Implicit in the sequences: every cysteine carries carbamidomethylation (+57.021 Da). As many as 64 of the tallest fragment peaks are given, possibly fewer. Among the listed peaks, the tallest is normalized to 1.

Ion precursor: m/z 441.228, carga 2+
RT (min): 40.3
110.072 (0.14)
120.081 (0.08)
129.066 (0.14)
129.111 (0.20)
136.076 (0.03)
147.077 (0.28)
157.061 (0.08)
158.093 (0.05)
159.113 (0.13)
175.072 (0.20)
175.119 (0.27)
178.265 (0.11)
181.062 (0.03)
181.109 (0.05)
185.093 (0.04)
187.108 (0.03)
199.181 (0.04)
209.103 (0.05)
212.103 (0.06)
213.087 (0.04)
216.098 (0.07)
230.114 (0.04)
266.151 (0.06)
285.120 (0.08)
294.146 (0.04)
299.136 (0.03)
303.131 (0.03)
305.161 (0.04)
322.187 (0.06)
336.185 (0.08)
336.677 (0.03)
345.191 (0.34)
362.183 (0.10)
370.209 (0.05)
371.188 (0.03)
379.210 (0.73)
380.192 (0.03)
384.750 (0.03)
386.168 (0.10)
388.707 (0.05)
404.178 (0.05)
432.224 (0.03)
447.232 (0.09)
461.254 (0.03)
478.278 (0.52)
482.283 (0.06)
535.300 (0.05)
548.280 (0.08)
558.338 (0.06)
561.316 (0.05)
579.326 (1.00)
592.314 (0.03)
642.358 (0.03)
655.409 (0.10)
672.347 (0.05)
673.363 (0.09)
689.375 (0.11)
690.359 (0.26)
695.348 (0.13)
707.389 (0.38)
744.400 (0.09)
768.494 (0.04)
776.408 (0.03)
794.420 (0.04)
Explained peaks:
m/z 120.081: imm(F)
m/z 147.077: a2
m/z 157.061: b2-H2O
m/z 158.093: y1-NH3
m/z 175.072: b2
m/z 175.119: y1
m/z 212.103: int QT-H2O
m/z 216.098: int SQ
m/z 230.114: int QT
m/z 285.120: b3-H2O
m/z 303.131: b3
m/z 305.161: y2-NH3
m/z 322.187: y2
m/z 345.191: y6-H2O 2+
m/z 362.183: y3-NH3
m/z 379.210: y3
m/z 386.168: b4-H2O
m/z 388.707: y7-H2O 2+
m/z 404.178: b4
m/z 432.224: p-H2O 2+
m/z 461.254: y4-NH3
m/z 478.278: y4
m/z 561.316: y5-H2O
m/z 579.326: y5
m/z 689.375: y6-H2O
m/z 690.359: y6-NH3
m/z 707.389: y6
m/z 776.408: y7-H2O
m/z 794.420: y7
Proposed peptide: SSQTVGFR
Assignment confidence: very strong, 99%
Other contenders: -
PTMs: none
Formula: C37H60N12O13
Protein match: Sulfate adenylyltransferase subunit 1 (cysN, Q2KB49)
Position in protein: 242-249
Protein's organism: Rhizobium etli
Observed mass: 880.441 Da

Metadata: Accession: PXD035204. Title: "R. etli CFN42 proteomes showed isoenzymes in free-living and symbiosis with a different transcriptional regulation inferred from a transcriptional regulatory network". The sample was obtained from Rhizobium etli CFN 42. The sample: strain: CFN42; material: free-living cells; setting: free-living culture; time: 6 h growth; medium: minimal medium with ammonium chloride and succinate. Digestion of the proteins employed trypsin. Instrument: LTQ, HCD.